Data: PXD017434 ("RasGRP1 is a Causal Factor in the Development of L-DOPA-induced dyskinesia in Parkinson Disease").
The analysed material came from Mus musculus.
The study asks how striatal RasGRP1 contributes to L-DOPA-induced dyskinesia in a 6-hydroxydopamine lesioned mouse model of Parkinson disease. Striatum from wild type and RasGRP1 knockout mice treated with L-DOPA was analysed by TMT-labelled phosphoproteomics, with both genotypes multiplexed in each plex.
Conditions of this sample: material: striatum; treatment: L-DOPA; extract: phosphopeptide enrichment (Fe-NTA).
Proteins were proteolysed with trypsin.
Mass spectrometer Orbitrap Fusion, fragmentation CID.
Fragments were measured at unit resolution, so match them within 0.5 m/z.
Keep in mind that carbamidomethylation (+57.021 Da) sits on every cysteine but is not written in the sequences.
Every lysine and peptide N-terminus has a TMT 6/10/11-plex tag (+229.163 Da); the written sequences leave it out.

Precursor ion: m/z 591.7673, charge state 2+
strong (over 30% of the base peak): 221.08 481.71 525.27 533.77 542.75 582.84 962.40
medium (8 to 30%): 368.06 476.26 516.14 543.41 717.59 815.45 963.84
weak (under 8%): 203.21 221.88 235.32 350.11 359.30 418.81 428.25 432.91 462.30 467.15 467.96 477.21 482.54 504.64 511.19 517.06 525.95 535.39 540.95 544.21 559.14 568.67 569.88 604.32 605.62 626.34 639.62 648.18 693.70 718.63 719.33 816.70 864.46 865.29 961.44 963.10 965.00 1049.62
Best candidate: SFAS[Phospho]LFSD
Estimated confidence: 0.85
Other contenders: S[Phospho]FASLFSD (0.15)
Localization is not certain.
Elemental formula: C48[13C]4H77N9[15N]O19P | Theoretical neutral mass: 1181.5209 Da | Mass error: -0.7 ppm | Share of listed intensity explained: 55% | Bond coverage: 3 of 7 | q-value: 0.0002
Annotation under the best match:
y2	221.08
y3	368.06
b3	535.39
b5	815.45
b6	962.40
y2-H2O	203.21
y3-H2O	350.11
b4-H3PO4	604.32
b5-H3PO4	717.59
b6-H3PO4	864.46
p-H3PO4^2+	542.75
p-H2O^2+	582.84
b5-H3PO4 isotope	718.63
b6-H3PO4 isotope	865.29